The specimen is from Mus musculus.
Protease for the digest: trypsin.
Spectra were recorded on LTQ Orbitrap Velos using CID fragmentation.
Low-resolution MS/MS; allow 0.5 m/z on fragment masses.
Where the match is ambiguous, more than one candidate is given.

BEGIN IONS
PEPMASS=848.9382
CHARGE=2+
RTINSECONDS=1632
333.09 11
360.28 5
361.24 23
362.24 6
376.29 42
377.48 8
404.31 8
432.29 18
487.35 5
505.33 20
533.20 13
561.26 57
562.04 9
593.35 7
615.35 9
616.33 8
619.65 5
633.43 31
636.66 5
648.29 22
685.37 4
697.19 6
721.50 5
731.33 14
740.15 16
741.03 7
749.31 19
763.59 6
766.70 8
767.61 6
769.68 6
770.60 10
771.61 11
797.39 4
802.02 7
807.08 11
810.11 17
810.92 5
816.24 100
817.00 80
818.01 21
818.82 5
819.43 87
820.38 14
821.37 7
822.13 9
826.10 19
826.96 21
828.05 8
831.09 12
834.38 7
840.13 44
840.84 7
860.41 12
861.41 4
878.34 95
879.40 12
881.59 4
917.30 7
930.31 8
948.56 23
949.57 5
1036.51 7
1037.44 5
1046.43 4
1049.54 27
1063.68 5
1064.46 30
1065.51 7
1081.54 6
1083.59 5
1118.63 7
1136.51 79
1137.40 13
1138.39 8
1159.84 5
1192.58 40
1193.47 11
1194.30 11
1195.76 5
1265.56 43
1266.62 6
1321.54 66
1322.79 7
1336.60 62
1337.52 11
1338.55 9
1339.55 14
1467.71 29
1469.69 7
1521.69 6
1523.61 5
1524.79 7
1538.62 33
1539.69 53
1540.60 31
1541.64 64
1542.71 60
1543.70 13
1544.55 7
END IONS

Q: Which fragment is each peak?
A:
ion	m/z
a1	333.09
b1	361.24
b1 isotope	362.24
y1	376.29
y1 isotope	377.48
a2	404.31
b2	432.29
y2-H2O	487.35
y2	505.33
a3	533.20
b3	561.26
y3-H2O	615.35
y3 or y8^2+	633.43
b4	648.29
b5-H2O	731.33
b5	749.31
y4	819.43
y4 isotope	820.38
prec-H2O^2+	840.13
b6-H2O	860.41
b6-H2O isotope	861.41
b6	878.34
b6 isotope	879.40
y5	948.56
y5 isotope	949.57
a7	1036.51
b7-H2O	1046.43
y6	1049.54
b7	1064.46
b7 isotope	1065.51
y7-H2O	1118.63
y7	1136.51
y7 isotope	1137.40
b8	1192.58
b8 isotope	1193.47
y8	1265.56
y8 isotope	1266.62
b9	1321.54
y9	1336.60
y9 isotope	1337.52

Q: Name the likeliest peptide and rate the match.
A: (+229.16)-MAESTEWQEK(+229.16)
Chance of being right: 0.99